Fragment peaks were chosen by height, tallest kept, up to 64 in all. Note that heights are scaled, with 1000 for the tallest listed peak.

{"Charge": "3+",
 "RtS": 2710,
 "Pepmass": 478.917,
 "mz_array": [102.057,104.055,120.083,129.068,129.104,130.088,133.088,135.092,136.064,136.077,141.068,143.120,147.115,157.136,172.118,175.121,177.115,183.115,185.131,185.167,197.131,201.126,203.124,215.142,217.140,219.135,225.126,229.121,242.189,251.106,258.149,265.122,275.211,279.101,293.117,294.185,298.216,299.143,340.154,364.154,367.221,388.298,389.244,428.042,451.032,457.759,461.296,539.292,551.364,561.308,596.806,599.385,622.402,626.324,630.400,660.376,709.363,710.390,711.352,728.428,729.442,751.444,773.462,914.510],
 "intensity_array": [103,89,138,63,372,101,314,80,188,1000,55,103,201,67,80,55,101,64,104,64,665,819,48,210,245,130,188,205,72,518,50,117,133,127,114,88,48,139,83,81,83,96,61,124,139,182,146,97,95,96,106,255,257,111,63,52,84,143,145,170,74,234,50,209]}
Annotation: 147.12 y(1) | 275.21 y(2) | 388.30 y(3) | 551.36 y(4) | 622.40 y(5) | 751.44 y(6) | 914.51 y(7) | 457.76 y(7)²⁺ | 539.29 y(8)²⁺ | 596.81 y(9)²⁺ | 129.10 y(1)-H2O | 130.09 y(1)-NH3 | 367.22 y(6)-H2O²⁺ | 225.13 b(2)-H2O | 340.15 b(3)-H2O | 102.06 a(1) | 215.14 a(2) | 364.15 internal-YEA | 136.08 imm Y
Peptide candidates:
1. ELDYYEAYLKK 0.99
Mods: none
Bonds covered: 9 of 10
Organism: Carnobacterium maltaromaticum
Precursor neutral mass: 1433.729 Da
Residues the ladder does not order: E1-L2

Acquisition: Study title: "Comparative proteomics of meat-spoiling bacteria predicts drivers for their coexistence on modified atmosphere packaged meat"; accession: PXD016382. Experimental condition: material: bacterial cells; medium: meat simulation medium; time: exponential growth phase. Proteolysis: trypsin. Instrument used: Q Exactive HF-X. Fragmentation used: HCD.